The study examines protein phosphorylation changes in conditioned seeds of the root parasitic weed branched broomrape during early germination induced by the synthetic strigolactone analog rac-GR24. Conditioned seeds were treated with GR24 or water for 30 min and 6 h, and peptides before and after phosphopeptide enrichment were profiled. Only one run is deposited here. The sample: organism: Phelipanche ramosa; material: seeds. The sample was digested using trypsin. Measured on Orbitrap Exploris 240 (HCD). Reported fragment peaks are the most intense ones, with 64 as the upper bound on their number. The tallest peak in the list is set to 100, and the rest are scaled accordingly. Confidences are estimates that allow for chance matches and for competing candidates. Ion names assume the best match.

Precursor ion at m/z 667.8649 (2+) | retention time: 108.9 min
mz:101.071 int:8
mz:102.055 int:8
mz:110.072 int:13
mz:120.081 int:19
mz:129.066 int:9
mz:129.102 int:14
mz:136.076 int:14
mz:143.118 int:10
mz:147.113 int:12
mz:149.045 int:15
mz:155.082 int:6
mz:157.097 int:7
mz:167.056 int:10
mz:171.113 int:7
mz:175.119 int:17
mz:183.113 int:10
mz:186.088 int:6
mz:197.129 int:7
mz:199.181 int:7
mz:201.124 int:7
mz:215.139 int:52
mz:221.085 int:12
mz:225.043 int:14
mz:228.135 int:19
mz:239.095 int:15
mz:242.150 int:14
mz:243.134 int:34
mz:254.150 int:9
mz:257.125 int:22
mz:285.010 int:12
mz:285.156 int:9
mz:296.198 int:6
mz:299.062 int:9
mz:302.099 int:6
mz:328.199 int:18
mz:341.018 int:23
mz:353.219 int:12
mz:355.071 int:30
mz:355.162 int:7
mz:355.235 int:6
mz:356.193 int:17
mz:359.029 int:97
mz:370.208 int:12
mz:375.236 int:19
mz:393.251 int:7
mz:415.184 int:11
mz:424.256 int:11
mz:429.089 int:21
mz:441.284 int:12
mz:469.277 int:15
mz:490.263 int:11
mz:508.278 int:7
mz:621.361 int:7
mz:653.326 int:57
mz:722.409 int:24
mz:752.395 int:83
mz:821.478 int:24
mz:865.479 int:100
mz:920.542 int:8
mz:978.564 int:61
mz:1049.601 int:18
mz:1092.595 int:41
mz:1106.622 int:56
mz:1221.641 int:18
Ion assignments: a2 215.139, y10 1092.595, b2 243.134, y6 722.409, y7 821.478, imm F 120.081, y11 1221.641, y1-H2O 129.102, y1 147.113, b4 415.184, y4-H2O 490.263, y8 920.542, imm E 102.055, y4 508.278, y5 621.361, y3 393.251, int(EGD) 302.099
Hits:
1. IEGDVVTLDFVK	99%
Mods: none
Theoretical neutral mass: 1333.7129 Da
Intensity explained: 24%
Backbone bonds with an ion: 9 of 11
Precursor neutral mass: 1333.715 Da
Order not fixed by the main ion series: G3-D4, F10-V11